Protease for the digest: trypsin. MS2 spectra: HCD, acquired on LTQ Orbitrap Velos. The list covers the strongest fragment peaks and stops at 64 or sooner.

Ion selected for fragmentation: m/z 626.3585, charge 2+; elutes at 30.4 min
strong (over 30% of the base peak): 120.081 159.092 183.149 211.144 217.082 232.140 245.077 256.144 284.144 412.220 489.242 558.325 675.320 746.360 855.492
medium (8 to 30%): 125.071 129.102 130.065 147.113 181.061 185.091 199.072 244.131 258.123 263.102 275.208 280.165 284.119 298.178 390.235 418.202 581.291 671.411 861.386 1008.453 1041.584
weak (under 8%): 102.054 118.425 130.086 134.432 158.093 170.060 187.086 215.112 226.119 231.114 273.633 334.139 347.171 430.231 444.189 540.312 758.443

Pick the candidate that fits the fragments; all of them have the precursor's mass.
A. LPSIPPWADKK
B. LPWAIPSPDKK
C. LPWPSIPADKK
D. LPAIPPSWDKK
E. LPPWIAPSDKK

LPWPSIPADKK, listed as C.

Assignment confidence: 99%
Fragment matches:
* 129.102 = y1-H2O
* 130.086 = y1-NH3
* 147.113 = y1
* 159.092 = immonium W
* 183.149 = a2
* 211.144 = b2
* 275.208 = y2
* 280.165 = internal PSI-H2O
* 298.178 = internal PSI
* 390.235 = y3
* 412.220 = internal PADK
* 540.312 = y5-H2O
* 558.325 = y5
* 581.291 = internal PSIPAD
* 671.411 = y6
* 758.443 = y7
* 855.492 = y8
* 1041.584 = y9